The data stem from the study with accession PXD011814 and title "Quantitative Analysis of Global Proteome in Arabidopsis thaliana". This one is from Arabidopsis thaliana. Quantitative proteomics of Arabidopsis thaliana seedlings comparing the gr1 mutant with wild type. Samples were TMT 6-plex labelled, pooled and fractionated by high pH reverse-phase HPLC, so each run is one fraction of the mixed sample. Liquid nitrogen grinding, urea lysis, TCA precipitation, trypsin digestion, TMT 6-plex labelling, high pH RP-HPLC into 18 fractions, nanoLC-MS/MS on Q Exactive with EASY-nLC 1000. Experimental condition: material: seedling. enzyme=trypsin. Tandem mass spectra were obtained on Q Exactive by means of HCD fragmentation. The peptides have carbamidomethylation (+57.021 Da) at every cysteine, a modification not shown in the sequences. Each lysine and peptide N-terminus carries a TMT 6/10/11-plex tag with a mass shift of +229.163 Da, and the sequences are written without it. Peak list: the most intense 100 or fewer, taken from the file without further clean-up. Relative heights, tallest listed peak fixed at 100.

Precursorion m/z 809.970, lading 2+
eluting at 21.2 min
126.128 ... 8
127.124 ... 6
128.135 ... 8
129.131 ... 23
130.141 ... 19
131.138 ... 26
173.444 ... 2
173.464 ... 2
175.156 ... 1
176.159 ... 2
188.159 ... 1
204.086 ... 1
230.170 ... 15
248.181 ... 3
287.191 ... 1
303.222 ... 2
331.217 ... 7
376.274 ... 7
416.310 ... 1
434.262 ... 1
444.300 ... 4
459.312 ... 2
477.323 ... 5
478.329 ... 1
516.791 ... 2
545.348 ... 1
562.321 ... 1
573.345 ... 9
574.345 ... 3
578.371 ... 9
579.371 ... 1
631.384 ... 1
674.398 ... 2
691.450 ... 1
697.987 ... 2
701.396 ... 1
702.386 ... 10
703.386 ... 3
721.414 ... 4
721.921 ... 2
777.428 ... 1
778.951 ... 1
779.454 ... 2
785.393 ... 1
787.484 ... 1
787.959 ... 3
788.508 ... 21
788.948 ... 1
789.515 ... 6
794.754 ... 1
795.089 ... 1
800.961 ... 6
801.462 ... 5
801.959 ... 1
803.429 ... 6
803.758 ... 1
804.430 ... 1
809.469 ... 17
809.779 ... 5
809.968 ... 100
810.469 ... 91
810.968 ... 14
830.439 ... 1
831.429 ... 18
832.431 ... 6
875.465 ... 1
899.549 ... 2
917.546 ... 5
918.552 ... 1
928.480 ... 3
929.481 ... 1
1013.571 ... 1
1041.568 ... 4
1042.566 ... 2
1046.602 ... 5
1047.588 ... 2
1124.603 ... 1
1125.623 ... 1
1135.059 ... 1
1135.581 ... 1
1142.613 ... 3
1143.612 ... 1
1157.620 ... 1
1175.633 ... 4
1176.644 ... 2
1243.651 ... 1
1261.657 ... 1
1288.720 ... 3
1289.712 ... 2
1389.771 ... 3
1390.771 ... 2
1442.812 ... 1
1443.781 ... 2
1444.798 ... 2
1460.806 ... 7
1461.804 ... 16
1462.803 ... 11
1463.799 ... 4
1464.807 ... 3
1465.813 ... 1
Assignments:
y1	376.274
y2	477.323
y3	578.371
y4	691.450
y5	788.508
y6	917.546
y8	1175.633
y9	1288.720
b1	331.217
b2	444.300
b3	573.345
b4	702.386
b5	831.429
b6	928.480
b7	1041.568
b8	1142.613
b9	1243.651
y2-H2O	459.312
y8-H2O	1157.620
b8-H2O	1124.603
a1	303.222
a2	416.310
a3	545.348
a5	803.429
a7	1013.571
precursor-H2O²⁺	800.961
precursor²⁺	809.968
intact tag	230.170
reporter ion	126.128
reporter ion	127.124
reporter ion	128.135
reporter ion	129.131
reporter ion	130.141
reporter ion	131.138
y2+i	478.329
b3+i	574.345
y3+i	579.371
b4+i	703.386
y5+i	789.515
precursor-H2O²⁺+i	801.462
precursor-H2O²⁺+2i	801.959
a5+i	804.430
precursor²⁺+i	810.469
precursor²⁺+2i	810.968
b5+i	832.431
y6+i	918.552
b6+i	929.481
b7+i	1042.566
b8+i	1143.612
y8+i	1176.644
y9+i	1289.712
ID: TLEEEPITTK (prob. 0.99)
Modified residues: only the fixed ones
Elemental formula: C66[13C]8H125N13[15N]2O24
Intensity explained: 79%
Protein: Pentatricopeptide repeat-containing protein At5g46580, chloroplastic (At5g46580, Q9LS25)
Organism: Arabidopsis thaliana